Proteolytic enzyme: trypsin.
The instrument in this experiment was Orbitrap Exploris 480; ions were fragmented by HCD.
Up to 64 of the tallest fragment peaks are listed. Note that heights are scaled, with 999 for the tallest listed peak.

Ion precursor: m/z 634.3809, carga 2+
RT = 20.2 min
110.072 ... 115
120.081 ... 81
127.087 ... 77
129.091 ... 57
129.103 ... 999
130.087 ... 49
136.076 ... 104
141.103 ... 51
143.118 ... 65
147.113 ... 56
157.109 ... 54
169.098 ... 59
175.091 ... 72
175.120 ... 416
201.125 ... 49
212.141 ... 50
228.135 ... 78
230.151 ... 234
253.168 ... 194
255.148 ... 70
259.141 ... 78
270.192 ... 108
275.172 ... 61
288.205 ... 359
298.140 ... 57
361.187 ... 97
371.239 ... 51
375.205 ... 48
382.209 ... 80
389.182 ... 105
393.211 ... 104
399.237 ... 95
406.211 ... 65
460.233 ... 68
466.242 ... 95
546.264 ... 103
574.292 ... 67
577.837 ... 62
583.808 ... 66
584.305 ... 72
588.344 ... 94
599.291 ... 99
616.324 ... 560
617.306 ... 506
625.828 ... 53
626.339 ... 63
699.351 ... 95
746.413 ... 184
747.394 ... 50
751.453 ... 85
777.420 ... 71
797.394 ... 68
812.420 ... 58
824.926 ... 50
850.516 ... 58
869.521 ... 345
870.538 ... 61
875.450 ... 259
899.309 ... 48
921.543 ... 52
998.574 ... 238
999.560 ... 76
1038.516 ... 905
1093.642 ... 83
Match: LREPALAVAATR, confident, 99%
Mods: none | Molecular formula: C55H98N18O16 | Calculated mass: 1266.7408 Da | Intensity explained: 24% | Stretches of unproven order: P4-L6, A10-T11
Marked peaks: 175.120: y1, 588.344: y6, 869.521: y9, 998.574: y10, 577.837: y11 2+, 270.192: b2, 399.237: b3, 751.453: b7, 850.516: b8, 921.543: b9, 1093.642: b11, 157.109: y1-H2O, 259.141: y2-NH3, 253.168: b2-NH3, 382.209: b3-NH3, 371.239: a3, 298.140: internal EPA